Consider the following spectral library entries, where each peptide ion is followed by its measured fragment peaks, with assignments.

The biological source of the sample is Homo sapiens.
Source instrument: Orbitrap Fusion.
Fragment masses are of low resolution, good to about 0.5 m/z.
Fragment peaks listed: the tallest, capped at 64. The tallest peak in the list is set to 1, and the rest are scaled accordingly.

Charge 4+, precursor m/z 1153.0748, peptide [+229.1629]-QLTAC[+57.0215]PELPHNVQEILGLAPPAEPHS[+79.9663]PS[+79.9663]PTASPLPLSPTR
```text
175.1|0.18 = y1
186.0|0.19
204.0|0.36
227.0|0.21
230.2|0.22
235.0|0.60
349.1|0.29
358.2|0.35 = b1
366.1|0.21
395.1|0.46
471.2|0.35 = b2
572.2|0.23 = b3
643.3|0.27 = b4
670.2|0.56 = y6
671.3|0.22 = y6+i
688.4|0.40
698.0|0.27
699.3|0.22
705.3|0.19
731.9|0.30
745.9|0.80 = b11^2
746.8|0.22
795.7|0.40
796.4|0.18
803.3|0.65 = b5
804.4|0.35 = b5+i
853.4|0.21
859.4|0.37 = b13^2
860.2|0.20
880.4|0.27 = y8
902.2|0.27
924.1|1.00 = b14^2
924.8|0.58
931.4|0.19
967.2|0.28
980.5|0.60 = b15^2
981.5|0.21
1029.4|0.68 = b7
1030.4|0.22 = b7+i
1037.5|0.21 = b16^2 or b26^3
1038.3|0.20
1050.7|0.55
1060.0|0.37
1065.3|0.45
1066.2|0.49
1073.6|0.21
1090.8|0.31
1099.6|0.64 = y21-98^2 or y20^2
1100.4|0.18
1114.5|0.30
1122.7|0.31
1142.5|0.88 = b8
1143.5|0.61 = b8+i
1144.5|0.25
1148.6|0.21
1157.7|0.48 = b19^2 or b29^3
1158.8|0.19
1236.6|0.62 = y12
1237.5|0.36 = y12+i
1238.5|0.21
1402.6|0.39 = y14-98
1403.6|0.38
1404.7|0.20
1501.6|0.19 = y28-18^2
```
Reliability: 95%

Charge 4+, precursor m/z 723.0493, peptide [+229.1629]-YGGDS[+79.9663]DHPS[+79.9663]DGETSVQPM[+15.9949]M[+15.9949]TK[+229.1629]
```text
181.0|0.09
187.0|0.10
230.1|0.15
245.2|0.18
322.2|0.10
354.3|0.13
376.2|0.22 = y1
377.4|0.10
386.2|0.11
393.3|0.09 = b1
394.2|0.10
402.7|0.67
434.8|1.00 = y5^2
458.1|0.21
472.2|0.12 = b7-98^2
477.2|0.24 = y2
551.2|0.10
560.3|0.24
569.5|0.09
604.0|0.11
612.7|0.09
622.2|0.15 = b4
624.3|0.22 = y3
625.3|0.10 = y3+i
628.3|0.16
643.1|0.13
651.9|0.09
661.8|0.17 = b10-98^2
690.2|0.10 = b11-98^2
691.2|0.11 = b5-98
710.8|0.11 = b10^2
740.5|0.31
754.7|0.18 = b12-98^2
768.8|0.13
782.1|0.11
785.2|0.09
786.2|0.12
789.5|0.09
790.6|0.10
791.3|0.17
796.9|0.11
803.5|0.14
804.5|0.25
805.3|0.18
806.3|0.12
830.9|0.39
836.1|0.09
839.6|0.21
840.3|0.26
845.3|0.20
849.4|0.09
856.3|0.12
868.2|0.37 = y5
879.9|0.32
889.0|0.14
889.7|0.15
904.2|0.10 = b6
906.7|0.10
913.2|0.10
915.2|0.10
943.2|0.27
954.3|0.09
962.3|0.18 = b16-98^2
1041.3|0.14 = b7
```
Reliability: 99%